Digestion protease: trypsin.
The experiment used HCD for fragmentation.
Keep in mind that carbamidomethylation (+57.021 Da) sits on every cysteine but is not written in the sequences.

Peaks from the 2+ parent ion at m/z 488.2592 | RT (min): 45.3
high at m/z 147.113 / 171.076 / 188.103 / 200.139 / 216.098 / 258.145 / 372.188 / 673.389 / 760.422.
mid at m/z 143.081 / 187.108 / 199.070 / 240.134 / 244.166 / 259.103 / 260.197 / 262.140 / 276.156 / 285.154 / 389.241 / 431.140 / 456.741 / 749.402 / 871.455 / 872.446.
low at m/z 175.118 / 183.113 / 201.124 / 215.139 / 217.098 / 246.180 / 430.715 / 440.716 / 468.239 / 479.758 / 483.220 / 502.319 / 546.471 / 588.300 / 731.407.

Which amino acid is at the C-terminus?
Lysine (K).

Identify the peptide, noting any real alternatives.
NTSGNLIEK
Confidence: 99%

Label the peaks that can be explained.
y1 147.113, a2 188.103, b2-NH3 199.070, b2 216.098, y2-H2O 258.145, internal SGN 259.103, y2 276.156, internal GNL 285.154, internal SGNL 372.188, y3 389.241, y4 502.319, y6 673.389, y7 760.422